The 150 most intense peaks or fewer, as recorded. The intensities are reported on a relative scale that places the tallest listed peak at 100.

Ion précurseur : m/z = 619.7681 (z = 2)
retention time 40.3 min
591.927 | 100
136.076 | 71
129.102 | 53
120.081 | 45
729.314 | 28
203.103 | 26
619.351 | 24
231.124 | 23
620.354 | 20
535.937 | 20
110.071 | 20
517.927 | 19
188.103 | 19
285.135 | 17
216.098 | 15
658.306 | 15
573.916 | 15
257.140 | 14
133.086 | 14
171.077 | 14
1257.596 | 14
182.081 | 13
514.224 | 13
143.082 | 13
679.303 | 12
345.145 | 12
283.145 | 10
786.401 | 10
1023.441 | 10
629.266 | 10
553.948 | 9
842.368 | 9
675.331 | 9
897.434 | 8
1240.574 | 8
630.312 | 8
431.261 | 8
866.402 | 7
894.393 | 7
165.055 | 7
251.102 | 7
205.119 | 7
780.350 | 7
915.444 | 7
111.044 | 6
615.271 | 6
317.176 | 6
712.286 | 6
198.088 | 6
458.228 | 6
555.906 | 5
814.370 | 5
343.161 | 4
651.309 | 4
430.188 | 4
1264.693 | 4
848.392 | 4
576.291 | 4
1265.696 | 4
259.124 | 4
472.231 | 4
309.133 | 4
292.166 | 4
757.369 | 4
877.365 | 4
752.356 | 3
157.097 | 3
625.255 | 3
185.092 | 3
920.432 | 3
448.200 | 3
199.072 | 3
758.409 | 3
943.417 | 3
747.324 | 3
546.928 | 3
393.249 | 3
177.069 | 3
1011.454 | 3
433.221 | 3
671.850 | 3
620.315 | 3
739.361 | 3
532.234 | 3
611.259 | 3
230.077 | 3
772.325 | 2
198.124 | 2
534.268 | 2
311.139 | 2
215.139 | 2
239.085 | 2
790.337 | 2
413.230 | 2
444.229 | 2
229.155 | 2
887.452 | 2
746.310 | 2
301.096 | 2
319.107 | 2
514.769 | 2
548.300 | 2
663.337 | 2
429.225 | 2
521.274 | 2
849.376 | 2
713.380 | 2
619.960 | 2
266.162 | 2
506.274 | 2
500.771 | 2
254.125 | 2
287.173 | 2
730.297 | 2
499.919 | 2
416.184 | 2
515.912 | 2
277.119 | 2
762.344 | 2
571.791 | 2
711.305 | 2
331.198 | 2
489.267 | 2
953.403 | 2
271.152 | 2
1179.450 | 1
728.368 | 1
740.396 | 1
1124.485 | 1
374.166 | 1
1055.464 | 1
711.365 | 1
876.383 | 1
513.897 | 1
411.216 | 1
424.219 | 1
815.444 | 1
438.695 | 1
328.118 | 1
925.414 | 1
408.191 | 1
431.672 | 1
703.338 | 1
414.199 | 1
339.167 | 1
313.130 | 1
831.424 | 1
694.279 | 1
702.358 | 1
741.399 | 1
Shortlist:
  NTCYKHFYY (99%)
Modified residues: none
Mass error: -0.8 ppm
Explained intensity: 29%
Observed mass: 1237.522 Da
Residues whose order the peaks leave open: none
Peak annotations: imm(H) at 110.07, imm(F) at 120.08, imm(Y) at 136.08, y1+ at 182.08, a2+ at 188.10, b2-H2O+ at 198.09, b2-NH3+ at 199.07, b2+ at 216.10, b3-H2O+ at 301.10, b3+ at 319.11, y2+ at 345.15, b6++ at 374.17, internal KHF at 413.23, internal YKH at 429.23, b7-H2O++ at 438.70, internal HFY at 448.20, internal CYKH at 532.23, internal YKHF at 576.29, precursor-NH3++ at 611.26, y4+ at 629.27, b6-H2O+ at 729.31, b6-NH3+ at 730.30, b6+ at 747.32, y5+ at 757.37, a7+ at 866.40, b7-H2O+ at 876.38, b7-NH3+ at 877.37, b7+ at 894.39, y6+ at 920.43, y7+ at 1023.44, y8+ at 1124.49

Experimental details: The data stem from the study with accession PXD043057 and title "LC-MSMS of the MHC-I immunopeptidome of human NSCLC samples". The sample was prepared from Homo sapiens. Sample conditions: material: lung tumor tissue; clinical group: non-small cell lung carcinoma; extract: MHC class I immunoprecipitation (W6/32), eluted peptides. These are peptides measured without any protease digest. Tandem mass spectra were obtained on orbitrap.